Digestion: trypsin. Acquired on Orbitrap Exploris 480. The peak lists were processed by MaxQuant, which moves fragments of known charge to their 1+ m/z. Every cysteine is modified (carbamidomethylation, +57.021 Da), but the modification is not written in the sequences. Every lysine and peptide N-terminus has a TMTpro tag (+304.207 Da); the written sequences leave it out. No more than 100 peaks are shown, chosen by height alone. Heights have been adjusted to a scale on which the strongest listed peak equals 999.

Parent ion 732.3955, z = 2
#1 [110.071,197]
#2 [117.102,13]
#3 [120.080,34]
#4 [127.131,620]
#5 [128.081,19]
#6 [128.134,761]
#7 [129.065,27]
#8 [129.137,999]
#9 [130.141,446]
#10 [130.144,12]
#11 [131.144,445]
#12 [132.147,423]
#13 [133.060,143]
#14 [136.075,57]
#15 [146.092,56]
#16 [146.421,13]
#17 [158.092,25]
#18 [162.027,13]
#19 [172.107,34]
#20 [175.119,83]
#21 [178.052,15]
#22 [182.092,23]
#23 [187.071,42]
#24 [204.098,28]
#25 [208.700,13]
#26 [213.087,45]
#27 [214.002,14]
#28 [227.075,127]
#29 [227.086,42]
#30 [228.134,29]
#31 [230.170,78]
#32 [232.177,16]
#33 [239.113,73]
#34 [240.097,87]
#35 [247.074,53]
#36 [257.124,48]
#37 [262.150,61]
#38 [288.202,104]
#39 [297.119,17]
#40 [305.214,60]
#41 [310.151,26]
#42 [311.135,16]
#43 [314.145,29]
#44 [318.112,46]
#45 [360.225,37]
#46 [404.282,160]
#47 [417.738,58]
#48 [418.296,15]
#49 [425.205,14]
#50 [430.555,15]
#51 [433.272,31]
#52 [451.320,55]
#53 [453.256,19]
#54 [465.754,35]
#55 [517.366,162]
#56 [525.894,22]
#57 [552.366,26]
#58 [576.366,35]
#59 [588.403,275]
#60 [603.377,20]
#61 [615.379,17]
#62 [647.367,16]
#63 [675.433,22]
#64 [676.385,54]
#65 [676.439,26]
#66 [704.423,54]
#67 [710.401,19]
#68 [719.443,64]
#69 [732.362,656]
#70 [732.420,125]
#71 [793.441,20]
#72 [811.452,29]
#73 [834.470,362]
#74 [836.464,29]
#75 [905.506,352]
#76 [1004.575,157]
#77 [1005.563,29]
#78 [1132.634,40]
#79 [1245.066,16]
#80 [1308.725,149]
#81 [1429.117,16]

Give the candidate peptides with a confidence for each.
VLAMDAVQQAN
Estimated confidence: 0.99
Runners-up: nothing close

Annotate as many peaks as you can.
* 204.098 = y2
* 404.282 = b1
* 517.366 = b2
* 588.403 = b3
* 719.443 = b4
* 834.470 = b5
* 905.506 = b6
* 1004.575 = b7
* 1132.634 = b8
* 187.071 = y2-NH3
* 314.145 = y3-H2O
* 228.134 = int(VQ)
* 247.074 = int(MD)
* 257.124 = int(QQ)
* 318.112 = int(AMD)
* 305.214 = intact tag
* 127.131 = reporter
* 128.134 = reporter
* 129.137 = reporter
* 130.141 = reporter
* 130.144 = reporter
* 131.144 = reporter
* 132.147 = reporter

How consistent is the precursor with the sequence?
The theoretical value, m/z 732.3960, yields a relative error of -0.7 ppm.

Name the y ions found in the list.
y2.

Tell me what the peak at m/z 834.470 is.
m/z 834.470 is identified as b5, representing the first 5 residues (VLAMD), charge 1+.